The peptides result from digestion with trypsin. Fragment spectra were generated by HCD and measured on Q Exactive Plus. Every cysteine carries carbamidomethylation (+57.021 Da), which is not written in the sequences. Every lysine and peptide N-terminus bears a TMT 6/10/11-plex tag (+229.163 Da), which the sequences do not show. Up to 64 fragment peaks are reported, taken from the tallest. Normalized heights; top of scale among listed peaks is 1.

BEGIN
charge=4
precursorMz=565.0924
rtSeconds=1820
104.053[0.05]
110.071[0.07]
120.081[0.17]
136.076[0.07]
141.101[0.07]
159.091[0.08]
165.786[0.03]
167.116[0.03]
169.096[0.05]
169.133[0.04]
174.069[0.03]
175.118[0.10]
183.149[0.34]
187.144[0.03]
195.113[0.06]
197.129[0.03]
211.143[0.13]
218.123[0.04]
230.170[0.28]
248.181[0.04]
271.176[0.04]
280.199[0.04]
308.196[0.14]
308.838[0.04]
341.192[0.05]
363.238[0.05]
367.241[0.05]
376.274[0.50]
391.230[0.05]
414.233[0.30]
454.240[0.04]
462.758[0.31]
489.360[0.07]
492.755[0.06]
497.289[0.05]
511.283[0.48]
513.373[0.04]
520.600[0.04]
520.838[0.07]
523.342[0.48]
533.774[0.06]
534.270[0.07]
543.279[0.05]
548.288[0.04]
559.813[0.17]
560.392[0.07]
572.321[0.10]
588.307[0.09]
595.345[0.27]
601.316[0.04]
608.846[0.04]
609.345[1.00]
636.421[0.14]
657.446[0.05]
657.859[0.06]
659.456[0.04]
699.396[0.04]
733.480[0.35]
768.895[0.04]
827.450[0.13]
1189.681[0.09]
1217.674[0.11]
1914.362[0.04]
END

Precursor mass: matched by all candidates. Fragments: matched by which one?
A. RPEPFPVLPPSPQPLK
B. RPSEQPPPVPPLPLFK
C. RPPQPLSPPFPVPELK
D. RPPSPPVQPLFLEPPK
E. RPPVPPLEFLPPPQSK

B
How many b and y ions does each candidate match? 2 for A, 14 for B, 2 for C, 1 for D and 1 for E.

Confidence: almost certain
Labelled peaks: y1 +K (376.274) | y2 +F (523.342) | y3 +L (636.421) | y4 +P (733.480) | y4++ (367.241) | y7++ +PPL (520.838) | b4 (699.396) | b5 +Q (827.450) | b5++ (414.233) | b6++ +P (462.758) | b7++ +P (511.283) | b8++ +P (559.813) | b9 +V (1217.674) | b9++ (609.345) | b4-H2O++ (341.192) | b6-NH3++ (454.240) | a9 (1189.681) | internal PP-CO (167.116) | internal PV-CO (169.133) | internal PL-CO (183.149) | internal PP (195.113) | internal PV (197.129) | internal PL (211.143) | internal PPL (308.196) | internal PPPV (391.230) | F immonium (120.081) | intact tag (230.170)